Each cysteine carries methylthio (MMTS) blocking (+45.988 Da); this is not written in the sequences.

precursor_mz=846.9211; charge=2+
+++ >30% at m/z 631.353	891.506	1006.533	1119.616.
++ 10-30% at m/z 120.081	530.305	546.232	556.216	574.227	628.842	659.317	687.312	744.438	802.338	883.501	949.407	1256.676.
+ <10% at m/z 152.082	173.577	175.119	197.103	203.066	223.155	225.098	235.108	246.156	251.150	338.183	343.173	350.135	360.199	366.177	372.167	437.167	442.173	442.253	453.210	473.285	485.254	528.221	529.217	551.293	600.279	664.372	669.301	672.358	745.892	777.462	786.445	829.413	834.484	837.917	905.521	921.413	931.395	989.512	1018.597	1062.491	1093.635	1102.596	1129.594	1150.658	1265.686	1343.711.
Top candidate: SDFSHLDFITGLNAR
ID confidence: 99%
Intensity explained: 87%
Bond coverage: 13 of 14
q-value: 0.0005
Source protein: Lipase (Lipo1, F6WYC8)
Position in protein: 365-379
Organism: Mus musculus
Measured neutral mass: 1691.828 Da
Cleavage: one end was not made by the enzyme
Order taken from the database: S1-D2
Annotation: {"y1": 175.12, "y2": 246.16, "y3": 360.20, "y4": 473.29, "y5": 530.31, "y6": 631.35, "y7": 744.44, "y8": 891.51, "y9": 1006.53, "y10": 1119.62, "y11": 1256.68, "y11++": 628.84, "y12": 1343.71, "y12++": 672.36, "y13++": 745.89, "b2": 203.07, "b3": 350.14, "b4": 437.17, "b5": 574.23, "b6": 687.31, "b7": 802.34, "b8": 949.41, "b9": 1062.49, "y3-NH3": 343.17, "y9-NH3": 989.51, "y10-NH3": 1102.60, "b5-H2O": 556.22, "b6-H2O": 669.30, "b8-H2O": 931.40, "a5": 546.23, "a6": 659.32, "a8": 921.41, "prec-H2O++": 837.92, "SH-CO internal": 197.10, "HL-CO internal": 223.16, "SH internal": 225.10, "FS internal": 235.11, "HL internal": 251.15, "SHL internal": 338.18, "HLD internal": 366.18, "FSH internal": 372.17, "SHLD internal": 453.21, "FSHL internal": 485.25, "imm. F": 120.08}

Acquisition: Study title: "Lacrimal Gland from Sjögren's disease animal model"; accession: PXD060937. The analysed material came from Mus musculus. The protease here was trypsin. Precursors were fragmented using HCD; instrument: Orbitrap Fusion ETD.